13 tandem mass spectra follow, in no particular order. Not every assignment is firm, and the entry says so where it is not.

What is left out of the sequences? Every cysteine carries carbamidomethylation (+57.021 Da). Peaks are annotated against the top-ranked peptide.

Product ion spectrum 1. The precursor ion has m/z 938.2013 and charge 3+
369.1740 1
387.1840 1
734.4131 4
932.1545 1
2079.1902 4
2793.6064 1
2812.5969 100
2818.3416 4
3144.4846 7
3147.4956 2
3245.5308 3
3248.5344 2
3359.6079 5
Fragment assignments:
y20 2079.1902
b6 734.4131
precursor 2812.5969
ID: KSEYLLPVAPSKPTAPIFLQGLSDLK
Estimated probability: 60%
Lower-ranked matches: other, probability 40%

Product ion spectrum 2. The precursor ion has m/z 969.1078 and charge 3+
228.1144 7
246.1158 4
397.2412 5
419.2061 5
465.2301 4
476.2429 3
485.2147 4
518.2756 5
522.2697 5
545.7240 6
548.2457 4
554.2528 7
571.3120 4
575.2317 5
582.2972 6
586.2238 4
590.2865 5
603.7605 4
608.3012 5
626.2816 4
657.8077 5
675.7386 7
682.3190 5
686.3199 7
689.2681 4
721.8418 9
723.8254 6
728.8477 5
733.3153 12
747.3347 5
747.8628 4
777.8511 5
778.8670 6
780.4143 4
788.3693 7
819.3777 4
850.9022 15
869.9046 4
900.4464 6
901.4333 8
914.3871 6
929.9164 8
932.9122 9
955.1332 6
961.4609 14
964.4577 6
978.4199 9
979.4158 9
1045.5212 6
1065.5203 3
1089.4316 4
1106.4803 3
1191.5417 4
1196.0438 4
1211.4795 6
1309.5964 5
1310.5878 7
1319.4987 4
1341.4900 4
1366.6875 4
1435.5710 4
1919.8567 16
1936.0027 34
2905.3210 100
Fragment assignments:
y4 518.2756
y8 978.4199
y9 +Q 1106.4803
b6 733.3153
b11^2 686.3199
b12^2 +A 721.8418
b14^2 +EE 850.9022
b15^2 +V 900.4464
b16^2 +Q 964.4577
y9-17 1089.4316
y15-17^2 914.3871
b9-18^2 522.2697
b13-17^2 777.8511
precursor 2905.3210
y8 M+1 979.4158
ID: KCGVCQKTVYFAEEVQCEGNSFHK
Estimated probability: 90%
PTMs: only the fixed ones | Elemental formula: C124H189N35O40S3 | Cleavages seen: 7 of 23 | Protein: Cysteine and glycine-rich protein 1 (CSRP1, P21291)

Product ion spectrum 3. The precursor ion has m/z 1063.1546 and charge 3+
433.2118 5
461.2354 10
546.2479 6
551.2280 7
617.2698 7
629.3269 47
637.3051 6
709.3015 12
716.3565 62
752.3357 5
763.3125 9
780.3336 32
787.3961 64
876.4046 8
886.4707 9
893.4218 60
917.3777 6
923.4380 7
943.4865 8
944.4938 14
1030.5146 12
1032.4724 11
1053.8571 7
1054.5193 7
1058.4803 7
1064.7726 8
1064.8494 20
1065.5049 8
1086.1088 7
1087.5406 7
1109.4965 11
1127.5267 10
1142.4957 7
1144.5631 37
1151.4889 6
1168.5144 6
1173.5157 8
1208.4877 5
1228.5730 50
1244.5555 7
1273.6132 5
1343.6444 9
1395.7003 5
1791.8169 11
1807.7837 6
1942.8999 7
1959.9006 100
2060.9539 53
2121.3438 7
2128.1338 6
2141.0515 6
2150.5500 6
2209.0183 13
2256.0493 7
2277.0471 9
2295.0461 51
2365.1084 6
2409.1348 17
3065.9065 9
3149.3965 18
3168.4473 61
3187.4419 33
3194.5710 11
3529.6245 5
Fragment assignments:
y4 461.2354
y6 +PA 629.3269
y7 +S 716.3565
y8 +A 787.3961
y9 +V 886.4707
y10 +G 943.4865
y11 +S 1030.5146
y12 +G 1087.5406
y13 +G 1144.5631
y14 +E 1273.6132
y14^2 637.3051
y20 1791.8169
y22 +PA 1959.9006
y23 +T 2060.9539
y25 +SF 2295.0461
b4 551.2280
b6 +SA 709.3015
b7 +A 780.3336
b8 +L 893.4218
b10 +SF 1127.5267
b11 +T 1228.5730
y22-17 1942.8999
y25-18 2277.0471
b7-17 763.3125
b8-17 876.4046
b10-18 1109.4965
precursor 3187.4419
int SFTP 433.2118
ID: YCINSAALSFTPADSSGTAEGGSGVASPAQADK
Estimated probability: 99%
PTMs: only the fixed ones | Elemental formula: C133H207N37O52S | Cleavages seen: 17 of 32 | Protein: Methionine-R-sulfoxide reductase B3 (MSRB3, Q8IXL7)

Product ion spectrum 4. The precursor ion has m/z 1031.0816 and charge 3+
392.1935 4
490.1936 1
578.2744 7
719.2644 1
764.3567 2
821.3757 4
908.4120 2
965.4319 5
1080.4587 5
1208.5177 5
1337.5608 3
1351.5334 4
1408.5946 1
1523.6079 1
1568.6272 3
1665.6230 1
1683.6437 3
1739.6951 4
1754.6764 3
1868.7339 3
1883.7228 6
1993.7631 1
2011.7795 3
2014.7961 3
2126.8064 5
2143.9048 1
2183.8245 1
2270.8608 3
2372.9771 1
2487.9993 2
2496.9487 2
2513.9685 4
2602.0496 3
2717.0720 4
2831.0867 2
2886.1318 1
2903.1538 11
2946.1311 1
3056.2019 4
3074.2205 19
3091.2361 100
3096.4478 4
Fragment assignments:
y14 1754.6764
y21^2 1351.5334
y22 +E 2831.0867
b10 1337.5608
precursor 3091.2361
ID: FLELFYMYDDDGYQSYCTVCCEGR
Estimated probability: 60%
Lower-ranked matches: other, probability 40%

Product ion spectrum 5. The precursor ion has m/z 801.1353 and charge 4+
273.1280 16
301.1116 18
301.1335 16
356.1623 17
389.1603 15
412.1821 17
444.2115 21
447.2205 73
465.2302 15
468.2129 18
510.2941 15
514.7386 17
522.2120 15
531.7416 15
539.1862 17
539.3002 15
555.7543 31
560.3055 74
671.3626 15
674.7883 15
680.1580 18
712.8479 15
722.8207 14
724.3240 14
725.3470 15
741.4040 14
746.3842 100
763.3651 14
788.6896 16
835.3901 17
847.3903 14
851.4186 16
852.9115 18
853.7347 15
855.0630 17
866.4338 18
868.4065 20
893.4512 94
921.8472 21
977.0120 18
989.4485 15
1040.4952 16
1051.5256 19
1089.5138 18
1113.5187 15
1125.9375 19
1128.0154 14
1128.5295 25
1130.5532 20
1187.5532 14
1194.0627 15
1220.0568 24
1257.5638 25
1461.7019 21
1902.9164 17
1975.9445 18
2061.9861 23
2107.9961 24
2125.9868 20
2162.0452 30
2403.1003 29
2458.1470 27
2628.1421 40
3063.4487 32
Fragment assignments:
y6 763.3651
y9^2 +SPY 555.7543
b4 447.2205
b5 +I 560.3055
b8 +EFG 893.4512
b20^2 1220.0568
b18-17 2162.0452
ID: YPSVIEFGKYEIQTWYSSPYPQEYAR
Estimated probability: 60%
Lower-ranked matches: other, probability 40%

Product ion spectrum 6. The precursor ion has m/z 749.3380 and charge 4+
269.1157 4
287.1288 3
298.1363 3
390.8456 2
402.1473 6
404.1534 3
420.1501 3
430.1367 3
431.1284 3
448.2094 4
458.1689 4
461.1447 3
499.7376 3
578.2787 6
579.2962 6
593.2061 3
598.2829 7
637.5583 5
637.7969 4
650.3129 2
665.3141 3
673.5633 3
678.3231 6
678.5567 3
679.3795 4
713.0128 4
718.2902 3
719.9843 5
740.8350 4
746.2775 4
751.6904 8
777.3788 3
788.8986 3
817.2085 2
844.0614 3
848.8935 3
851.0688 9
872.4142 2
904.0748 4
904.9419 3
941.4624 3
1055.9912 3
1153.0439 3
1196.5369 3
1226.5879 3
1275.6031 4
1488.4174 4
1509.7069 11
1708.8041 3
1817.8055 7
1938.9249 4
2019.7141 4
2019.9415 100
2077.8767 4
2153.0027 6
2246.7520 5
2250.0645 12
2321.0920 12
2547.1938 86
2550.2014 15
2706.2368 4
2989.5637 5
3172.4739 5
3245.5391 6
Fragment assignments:
y4 578.2787
y5 +S 665.3141
y9^2 598.2829
y17 2153.0027
y18 +P 2250.0645
y19 +A 2321.0920
y21 +PE 2547.1938
b4-18 430.1367
int CPEA 458.1689
ID: EGTCPEAPTDECKPVKWCALSHHER
Estimated probability: 90%
PTMs: only the fixed ones | Elemental formula: C125H192N38O42S3 | Cleavages seen: 7 of 24 | Protein: Serotransferrin (TF, P02787)

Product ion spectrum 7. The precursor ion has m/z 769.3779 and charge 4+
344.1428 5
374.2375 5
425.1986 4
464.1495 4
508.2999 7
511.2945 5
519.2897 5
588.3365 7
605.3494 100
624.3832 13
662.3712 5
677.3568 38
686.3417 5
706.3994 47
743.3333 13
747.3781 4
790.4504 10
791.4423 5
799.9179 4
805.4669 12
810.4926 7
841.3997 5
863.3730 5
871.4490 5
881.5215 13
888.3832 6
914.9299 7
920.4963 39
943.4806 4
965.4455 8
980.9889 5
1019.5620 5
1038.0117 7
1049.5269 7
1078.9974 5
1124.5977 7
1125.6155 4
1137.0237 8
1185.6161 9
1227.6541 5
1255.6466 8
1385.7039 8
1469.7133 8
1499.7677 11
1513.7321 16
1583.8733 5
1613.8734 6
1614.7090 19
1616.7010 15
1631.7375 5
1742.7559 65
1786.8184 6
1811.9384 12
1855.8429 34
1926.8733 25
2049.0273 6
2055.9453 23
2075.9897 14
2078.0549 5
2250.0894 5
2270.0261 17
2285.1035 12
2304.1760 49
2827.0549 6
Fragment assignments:
y4 508.2999
y5 +P 605.3494
y6 +T 706.3994
y7 +V 805.4669
y8 +D 920.4963
y9 +V 1019.5620
b13^2 743.3333
b14 +E 1614.7090
b15 +Q 1742.7559
b16 +L 1855.8429
b17 +A 1926.8733
b20 +EVD 2270.0261
b15-17^2 863.3730
int EVD 344.1428
ID: GSAHVCLYHPDTFEQLAEVDVTPPVHR
Estimated probability: 90%
PTMs: only the fixed ones | Elemental formula: C136H204N38O42S | Cleavages seen: 11 of 26 | Protein: Rho guanine nucleotide exchange factor 17 (ARHGEF17, Q96PE2)

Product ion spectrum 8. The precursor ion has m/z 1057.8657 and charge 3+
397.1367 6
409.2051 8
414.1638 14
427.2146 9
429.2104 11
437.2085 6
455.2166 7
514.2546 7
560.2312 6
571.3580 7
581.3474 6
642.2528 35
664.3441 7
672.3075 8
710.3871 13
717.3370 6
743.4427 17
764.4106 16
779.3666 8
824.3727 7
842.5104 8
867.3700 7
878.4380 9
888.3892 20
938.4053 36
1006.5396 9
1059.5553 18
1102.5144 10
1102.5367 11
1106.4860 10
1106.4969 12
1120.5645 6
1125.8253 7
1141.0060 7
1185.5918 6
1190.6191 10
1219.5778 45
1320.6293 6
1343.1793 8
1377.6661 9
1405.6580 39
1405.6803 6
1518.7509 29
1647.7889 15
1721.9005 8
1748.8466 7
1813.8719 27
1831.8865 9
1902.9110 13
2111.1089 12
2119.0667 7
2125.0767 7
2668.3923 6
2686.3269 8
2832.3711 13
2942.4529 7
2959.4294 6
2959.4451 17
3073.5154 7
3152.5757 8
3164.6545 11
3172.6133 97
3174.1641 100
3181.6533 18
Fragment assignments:
y7 878.4380
b5 581.3474
b6 +E 710.3871
b14 1647.7889
b14^2 824.3727
b24^2 1405.6803
b11-18 1320.6293
ID: VKQPQEEDWTPPDPGLLSYIDKLCSQK
Estimated probability: 60%
Lower-ranked matches: SYWKALGISPFHEHAEVVFTANDSGPRR, probability 15%; other, probability 25%
More than one sequence is compatible with the scan.

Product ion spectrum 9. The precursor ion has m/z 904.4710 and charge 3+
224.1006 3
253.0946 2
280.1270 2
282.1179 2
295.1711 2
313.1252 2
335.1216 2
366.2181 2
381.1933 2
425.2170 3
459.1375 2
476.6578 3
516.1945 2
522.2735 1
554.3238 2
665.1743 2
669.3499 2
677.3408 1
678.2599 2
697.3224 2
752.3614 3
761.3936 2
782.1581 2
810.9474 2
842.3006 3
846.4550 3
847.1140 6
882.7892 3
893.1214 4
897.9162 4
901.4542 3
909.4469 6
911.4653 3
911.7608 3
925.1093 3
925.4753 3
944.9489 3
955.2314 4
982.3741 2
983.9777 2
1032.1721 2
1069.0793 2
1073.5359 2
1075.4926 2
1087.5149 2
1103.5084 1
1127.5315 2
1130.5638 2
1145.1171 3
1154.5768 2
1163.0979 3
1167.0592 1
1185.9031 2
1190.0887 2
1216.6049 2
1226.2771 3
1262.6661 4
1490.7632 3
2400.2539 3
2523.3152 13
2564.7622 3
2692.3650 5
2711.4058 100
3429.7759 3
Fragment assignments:
y14 1490.7632
y23^3 846.4550
b4 425.2170
b5 +P 522.2735
b7 +TE 752.3614
precursor 2711.4058
ID: SSHLPTEVIEKPPAVPVSFEFSDAK
Estimated probability: 60%
Lower-ranked matches: other, probability 40%

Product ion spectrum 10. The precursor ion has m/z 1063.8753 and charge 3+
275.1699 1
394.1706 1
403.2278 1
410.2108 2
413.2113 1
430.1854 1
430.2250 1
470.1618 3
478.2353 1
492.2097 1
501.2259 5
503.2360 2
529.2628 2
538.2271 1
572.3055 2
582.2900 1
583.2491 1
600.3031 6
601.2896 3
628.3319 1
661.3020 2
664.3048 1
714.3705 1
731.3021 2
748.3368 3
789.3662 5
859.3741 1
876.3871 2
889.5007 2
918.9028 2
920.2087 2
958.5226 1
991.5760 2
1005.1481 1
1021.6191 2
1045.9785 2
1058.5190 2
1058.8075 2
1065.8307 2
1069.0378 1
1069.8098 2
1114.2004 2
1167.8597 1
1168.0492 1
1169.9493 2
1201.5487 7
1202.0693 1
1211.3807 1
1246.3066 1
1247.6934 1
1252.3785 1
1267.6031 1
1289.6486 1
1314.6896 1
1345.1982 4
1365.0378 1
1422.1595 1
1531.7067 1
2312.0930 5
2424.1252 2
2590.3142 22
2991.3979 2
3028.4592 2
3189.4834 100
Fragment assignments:
y3 +IDR 403.2278
y8 991.5760
y22 2590.3142
y23^2 +V 1345.1982
b5 430.1854
b6 +A 501.2259
b7 +V 600.3031
b7-18 582.2900
a7 572.3055
ID: GTEAAAVPEVELSDQPENTFLHPIIQIDR
Estimated probability: 60%
Lower-ranked matches: other, probability 40%

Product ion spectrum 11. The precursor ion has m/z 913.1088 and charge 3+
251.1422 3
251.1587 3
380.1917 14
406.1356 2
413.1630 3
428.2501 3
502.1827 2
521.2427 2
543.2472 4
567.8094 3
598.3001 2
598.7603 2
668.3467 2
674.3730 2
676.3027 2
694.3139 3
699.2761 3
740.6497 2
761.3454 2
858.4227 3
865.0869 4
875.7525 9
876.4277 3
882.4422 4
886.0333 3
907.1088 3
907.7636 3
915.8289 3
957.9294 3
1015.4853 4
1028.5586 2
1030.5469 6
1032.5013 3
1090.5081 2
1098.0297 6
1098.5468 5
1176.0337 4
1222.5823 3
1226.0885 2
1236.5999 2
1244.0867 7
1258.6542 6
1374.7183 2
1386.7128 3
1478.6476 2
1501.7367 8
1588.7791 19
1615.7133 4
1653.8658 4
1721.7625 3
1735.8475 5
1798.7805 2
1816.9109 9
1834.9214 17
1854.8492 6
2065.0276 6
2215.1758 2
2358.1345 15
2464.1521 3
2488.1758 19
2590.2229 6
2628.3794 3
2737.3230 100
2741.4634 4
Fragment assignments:
y18^2 1032.5013
y19^2 +M 1098.0297
y20 +Y 2358.1345
y21^2 +E 1244.0867
b3 +IHE 380.1917
b4 +Y 543.2472
b15 1854.8492
precursor-18^3 907.1088
ID: IHEYMATEDLICHLQGDHSVLQK
Estimated probability: 60%
Lower-ranked matches: other, probability 40%

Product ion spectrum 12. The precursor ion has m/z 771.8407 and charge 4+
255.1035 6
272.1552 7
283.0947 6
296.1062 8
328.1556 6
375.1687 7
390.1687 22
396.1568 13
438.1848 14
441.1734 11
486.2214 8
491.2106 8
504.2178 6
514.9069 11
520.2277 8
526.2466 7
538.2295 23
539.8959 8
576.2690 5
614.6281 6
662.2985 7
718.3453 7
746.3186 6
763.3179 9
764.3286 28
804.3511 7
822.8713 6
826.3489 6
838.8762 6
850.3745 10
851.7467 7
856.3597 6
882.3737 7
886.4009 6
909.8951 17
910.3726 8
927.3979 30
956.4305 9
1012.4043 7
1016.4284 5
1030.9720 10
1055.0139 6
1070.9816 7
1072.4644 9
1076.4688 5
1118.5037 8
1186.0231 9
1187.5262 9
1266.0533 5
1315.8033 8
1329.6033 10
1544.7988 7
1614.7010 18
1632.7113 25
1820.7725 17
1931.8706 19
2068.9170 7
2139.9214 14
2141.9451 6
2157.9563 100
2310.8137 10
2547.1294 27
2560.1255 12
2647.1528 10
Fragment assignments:
y9 1076.4688
y14 1632.7113
y16^2 +GE 909.8951
y17 +L 1931.8706
y18^2 +E 1030.9720
y19 +P 2157.9563
y22 +PEY 2547.1294
b4 538.2295
b6 +PE 764.3286
b7 +Y 927.3979
y14-18 1614.7010
y19-18 2139.9214
y19-17^2 1070.9816
b4-18 520.2277
b6-18 746.3186
a2 296.1062
int PEY 390.1687
ID: YCLTPEYPELGEPAHNHHAHNYYNSA
Estimated probability: 90%
PTMs: only the fixed ones | Elemental formula: C137H186N38O43S | Cleavages seen: 8 of 25 | Protein: Calponin-1 (CNN1, P51911)

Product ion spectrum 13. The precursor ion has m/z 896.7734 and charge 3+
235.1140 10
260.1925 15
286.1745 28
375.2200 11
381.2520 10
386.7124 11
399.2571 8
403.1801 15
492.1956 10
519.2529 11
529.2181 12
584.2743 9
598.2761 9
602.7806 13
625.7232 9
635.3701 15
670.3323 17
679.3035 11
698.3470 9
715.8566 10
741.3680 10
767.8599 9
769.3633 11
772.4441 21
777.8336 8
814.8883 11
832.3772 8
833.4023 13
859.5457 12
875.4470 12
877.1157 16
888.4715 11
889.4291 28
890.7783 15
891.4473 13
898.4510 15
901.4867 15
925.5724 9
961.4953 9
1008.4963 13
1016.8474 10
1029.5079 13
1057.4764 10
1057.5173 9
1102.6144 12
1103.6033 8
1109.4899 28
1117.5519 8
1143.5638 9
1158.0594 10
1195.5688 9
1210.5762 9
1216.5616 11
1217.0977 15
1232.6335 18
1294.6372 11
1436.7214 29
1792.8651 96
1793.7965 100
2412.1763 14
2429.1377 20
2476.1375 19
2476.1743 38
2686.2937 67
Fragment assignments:
y2 +IK 260.1925
y3 +D 375.2200
y5 +FI 635.3701
y6 +H 772.4441
y23 2476.1743
b7 769.3633
b13 1195.5688
b13^2 598.2761
b14 +V 1294.6372
b23 2429.1377
y21-17^2 1158.0594
y23-64 2412.1763
a7 741.3680
precursor-64^3 875.4470
precursor-18^3 890.7783
ID: LVSGM(+15.99)QHPGSAGGVYETTQHFIDIK
Estimated probability: 90%
PTMs: oxidation on M5 | Elemental formula: C118H182N32O38S | Cleavages seen: 8 of 24 | Protein: Protein ERGIC-53 (LMAN1, P49257)

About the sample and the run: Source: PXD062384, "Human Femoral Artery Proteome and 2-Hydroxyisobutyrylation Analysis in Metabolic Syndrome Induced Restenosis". Material from Homo sapiens was analysed. Digest: trypsin. Instrument of acquisition: timsTOF Pro. The peak lists were processed by MaxQuant, which moves fragments of known charge to their 1+ m/z.